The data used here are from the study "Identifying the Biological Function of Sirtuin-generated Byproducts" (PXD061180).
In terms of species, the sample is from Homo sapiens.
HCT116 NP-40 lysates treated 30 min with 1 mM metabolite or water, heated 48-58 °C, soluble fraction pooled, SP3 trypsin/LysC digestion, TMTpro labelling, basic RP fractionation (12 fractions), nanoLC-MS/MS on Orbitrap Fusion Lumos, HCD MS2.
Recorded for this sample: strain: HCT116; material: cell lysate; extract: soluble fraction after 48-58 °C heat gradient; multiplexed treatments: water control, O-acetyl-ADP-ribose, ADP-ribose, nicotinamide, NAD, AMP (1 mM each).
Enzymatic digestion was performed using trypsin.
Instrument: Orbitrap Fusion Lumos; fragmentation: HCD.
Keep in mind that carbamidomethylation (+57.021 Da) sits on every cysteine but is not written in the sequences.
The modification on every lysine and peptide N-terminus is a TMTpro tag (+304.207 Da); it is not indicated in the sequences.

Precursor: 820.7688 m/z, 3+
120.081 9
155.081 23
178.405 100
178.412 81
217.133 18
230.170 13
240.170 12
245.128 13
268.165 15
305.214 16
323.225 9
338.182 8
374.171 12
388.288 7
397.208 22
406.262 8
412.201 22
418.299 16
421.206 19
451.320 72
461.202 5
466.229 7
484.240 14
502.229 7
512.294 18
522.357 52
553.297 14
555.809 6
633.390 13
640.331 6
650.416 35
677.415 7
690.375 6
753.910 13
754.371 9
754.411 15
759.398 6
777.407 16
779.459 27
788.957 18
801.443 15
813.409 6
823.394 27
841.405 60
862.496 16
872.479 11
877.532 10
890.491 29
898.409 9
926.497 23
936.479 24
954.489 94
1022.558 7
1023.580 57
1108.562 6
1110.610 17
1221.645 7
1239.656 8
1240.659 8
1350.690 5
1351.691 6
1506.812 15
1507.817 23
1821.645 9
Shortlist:
1. TM[+15.9949]SNSIPGIESPFEQAK [confident]
Modified residues: oxidation on M2
Chemical formula: C95[13C]14H176N22[15N]4O35S
Calculated monoisotopic mass: 2459.2863 Da
Intensity explained: 70%
Cleavages seen: 14 of 16
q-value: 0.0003
Protein: X-ray repair cross-complementing protein 5 (XRCC5, P13010)
Species: Homo sapiens
Observed mass: 2459.285 Da
Peptide ends: one end was not made by the enzyme
Residues whose order the peaks leave open: P7-G8, P12-F13
What each peak is: 451.320 y1, 522.357 y2, 650.416 y3, 779.459 y4, 1023.580 y6, 512.294 y6++, 1110.610 y7, 555.809 y7++, 1239.656 y8, 1506.812 y11, 753.910 y11++, 406.262 b1, 553.297 b2, 640.331 b3, 754.371 b4, 841.405 b5, 954.489 b6, 1108.562 b8, 1221.645 b9, 1350.690 b10, 633.390 y3-NH3, 801.443 y12-H2O++, 690.375 b4-CH4SO, 777.407 b5-CH4SO, 823.394 b5-H2O, 890.491 b6-CH4SO, 936.479 b6-H2O, 813.409 a5, 926.497 a6, 155.081 internal PG, 217.133 internal PF-CO, 245.128 internal PF, 268.165 internal IPG, 374.171 internal PFE, 397.208 internal PGIE, 461.202 internal ESPF, 484.240 internal PGIES, 502.229 internal PFEQ, 120.081 imm(F), 305.214 whole tag, 754.411 y11++ isotope, 1240.659 y8 isotope, 1351.691 b10 isotope, 1507.817 y11 isotope